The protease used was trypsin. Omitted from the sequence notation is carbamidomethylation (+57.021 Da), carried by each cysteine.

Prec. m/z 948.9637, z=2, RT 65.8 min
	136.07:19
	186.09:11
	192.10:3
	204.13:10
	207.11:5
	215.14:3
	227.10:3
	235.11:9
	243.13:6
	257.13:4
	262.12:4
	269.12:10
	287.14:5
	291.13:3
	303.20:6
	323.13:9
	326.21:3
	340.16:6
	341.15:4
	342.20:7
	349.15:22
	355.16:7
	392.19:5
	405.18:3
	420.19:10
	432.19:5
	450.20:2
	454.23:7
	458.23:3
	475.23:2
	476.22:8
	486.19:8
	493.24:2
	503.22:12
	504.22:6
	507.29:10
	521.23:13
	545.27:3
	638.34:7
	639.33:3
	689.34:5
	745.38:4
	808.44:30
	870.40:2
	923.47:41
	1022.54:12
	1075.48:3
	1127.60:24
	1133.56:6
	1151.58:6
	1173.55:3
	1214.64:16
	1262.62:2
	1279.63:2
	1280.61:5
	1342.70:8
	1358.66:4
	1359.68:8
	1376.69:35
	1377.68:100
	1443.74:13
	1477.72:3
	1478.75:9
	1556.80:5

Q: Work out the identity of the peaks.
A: int(AN) (186.09) | y2 (204.13) | a2 (207.11) | int(PE) (227.10) | b2 (235.11) | int(ANA) (257.13) | int(NAT-H2O) (269.12) | int(NAT) (287.14) | y3 (303.20) | b3 (349.15) | int(PEQ) (355.16) | a4 (392.19) | b4 (420.19) | int(PEQV) (454.23) | a5 (493.24) | b5-H2O (503.22) | y5 (507.29) | b5 (521.23) | y6 (638.34) | y8 (808.44) | y9 (923.47) | y10 (1022.54) | y11-NH3 (1133.56) | y12-NH3 (1262.62) | y12 (1279.63) | y13-H2O (1358.66) | y13-NH3 (1359.68) | y13 (1376.69) | y14 (1477.72)

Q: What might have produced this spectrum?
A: YANATPEQVN[Deamidated]GLMGFVGK (prob. 99%)

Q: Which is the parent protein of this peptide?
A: Short chain dehydrogenase (SMACR_01191, A0A8S8ZXZ9), residues 207 to 224.

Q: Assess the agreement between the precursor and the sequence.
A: The m/z should be 948.9617 in theory, so the error is +2.2 ppm.

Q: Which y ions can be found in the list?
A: y2, y3, y5, y6, y8, y9, y10, y12, y13 and y14.